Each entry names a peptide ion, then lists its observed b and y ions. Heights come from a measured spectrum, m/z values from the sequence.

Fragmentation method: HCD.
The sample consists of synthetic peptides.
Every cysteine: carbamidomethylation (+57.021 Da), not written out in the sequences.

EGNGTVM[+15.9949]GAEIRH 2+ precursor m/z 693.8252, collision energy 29
682.363/1000 (y6)
829.398/957 (y7)
928.467/521 (y8)
156.077/395 (y1)
312.178/358 (y2)
425.262/325 (y3)
554.305/305 (y4)
543.772/216 (y10 2+)
1029.515/179 (y9)
1231.574/161 (b12)
625.342/146 (y5)
1086.536/145 (y10)
600.793/131 (y11 2+)
464.737/128 (y8 2+)
629.304/108 (y12 2+)
415.203/83 (y7 2+)
515.261/73 (y9 2+)
301.114/60 (b3)
459.183/52 (b5)
358.136/46 (b4)
558.252/46 (b6)
187.071/41 (b2)
616.290/33 (b12 2+)
962.388/26 (b10)
705.287/23 (b7)

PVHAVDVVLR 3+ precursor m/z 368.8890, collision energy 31
387.271/1000 (y3)
601.367/743 (y5)
288.203/720 (y2)
175.119/505 (y1)
334.187/468 (b3)
405.224/461 (b4)
310.164/428 (b6 2+)
486.340/427 (y4)
619.320/389 (b6)
504.293/124 (b5)
203.116/96 (b4 2+)
718.388/84 (b7)
771.472/68 (y7)
454.769/62 (y8 2+)
700.435/53 (y6)
252.650/47 (b5 2+)
167.597/37 (b3 2+)
197.128/28 (b2)
194.139/27 (y3 2+)

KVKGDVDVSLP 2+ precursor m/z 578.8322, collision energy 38
116.071/1000 (y1)
928.510/145 (b9)
742.409/133 (b7)
229.155/89 (y2)
371.708/65 (b7 2+)
627.382/64 (b6)
841.478/58 (b8)
1041.594/50 (b10)
528.314/44 (b5)
228.171/42 (b2)
356.266/27 (b3)
1028.562/16 (y10)
421.243/15 (b8 2+)
464.759/12 (b9 2+)

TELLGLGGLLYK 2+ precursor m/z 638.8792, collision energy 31
820.493/1000 (y8)
231.098/956 (b2)
344.182/645 (b3)
933.577/475 (y9)
1046.661/354 (y10)
650.387/326 (y6)
763.471/144 (y7)
310.176/103 (y2)
593.366/69 (y5)
423.260/68 (y3)
457.266/59 (b4)
147.113/51 (y1)
514.287/44 (b5)
467.292/23 (y9 2+)
627.371/18 (b6)
536.344/14 (y4)
523.834/10 (y10 2+)

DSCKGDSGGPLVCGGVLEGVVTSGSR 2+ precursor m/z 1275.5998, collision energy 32
1377.679/1000 (y14)
762.410/534 (y8)
507.252/434 (y5)
1217.648/404 (y13)
663.240/396 (b6)
606.321/387 (y6)
1004.537/328 (y10)
1476.748/295 (y15)
1173.521/295 (b12)
891.453/284 (y9)
1686.884/279 (y17)
1218.086/269 (y25 2+)
1094.555/244 (y23 2+)
406.204/214 (y4)
1887.959/205 (y20)
1174.570/180 (y24 2+)
1074.452/158 (b11)
1743.906/155 (y18)
548.213/154 (b5)
1800.927/151 (y19)
1160.627/127 (y12)
864.315/124 (b9)
363.097/119 (b3)
750.272/105 (b7)
175.119/102 (y1)
1103.605/80 (y11)
1333.551/74 (b13)
1788.789/70 (b18)
1546.662/65 (b16)
807.294/64 (b8)
705.389/60 (y7)
491.192/39 (b4)
262.151/37 (y2)
1659.746/36 (b17)
1390.573/29 (b14)
1944.879/28 (b20)
843.946/27 (y17 2+)
1447.594/24 (b15)
1845.811/22 (b19)
1589.832/16 (y16)
1030.507/14 (y22 2+)

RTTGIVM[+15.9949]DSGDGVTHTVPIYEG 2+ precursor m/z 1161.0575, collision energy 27
578.282/1000 (y5)
872.420/639 (b17 2+)
1123.542/395 (b21 2+)
977.472/384 (b9)
977.489/384 (b19 2+)
822.886/357 (b16 2+)
1743.833/248 (b17)
1149.521/211 (b11)
890.440/195 (b8)
1059.020/180 (b20 2+)
368.145/143 (y3)
677.350/139 (y6)
1305.610/138 (b13)
772.362/136 (b15 2+)
1172.595/118 (y11)
1543.717/93 (b15)
1016.505/92 (y9)
1431.675/82 (y14)

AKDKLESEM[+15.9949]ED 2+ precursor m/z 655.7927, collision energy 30
685.388/1000 (b6)
589.274/914 (b10 2+)
410.123/869 (y3)
524.753/788 (b9 2+)
1111.446/604 (y9)
901.463/591 (b8)
1048.498/536 (b9)
200.139/528 (b2)
556.345/472 (b5)
263.087/400 (y2)
443.261/375 (b4)
315.166/316 (b3)
626.197/303 (y5)
772.420/262 (b7)
620.274/232 (y10 2+)
451.235/149 (b8 2+)
134.045/143 (y1)
996.419/135 (y8)
755.240/117 (y6)
868.324/115 (y7)
539.165/66 (y4)
1177.541/27 (b10)

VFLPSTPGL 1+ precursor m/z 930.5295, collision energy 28
571.309/1000 (y6)
286.176/697 (y3)
645.361/247 (b6)
684.393/236 (y7)
247.144/207 (b2)
387.224/186 (y4)
360.228/128 (b3)
457.281/52 (b4)
544.313/14 (b5)
799.435/7 (b8)
742.413/7 (b7)
189.123/6 (y2)

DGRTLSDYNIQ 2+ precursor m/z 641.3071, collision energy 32
1022.454/1000 (b9)
147.076/830 (y1)
745.348/678 (b7)
908.411/294 (b8)
260.160/222 (y2)
1135.538/139 (b10)
630.321/122 (b6)
543.289/97 (b5)
568.273/67 (b10 2+)
373.177/41 (b7 2+)
329.157/38 (b3)
430.204/36 (b4)
454.709/25 (b8 2+)
511.731/25 (b9 2+)
374.203/5 (y3)
173.056/4 (b2)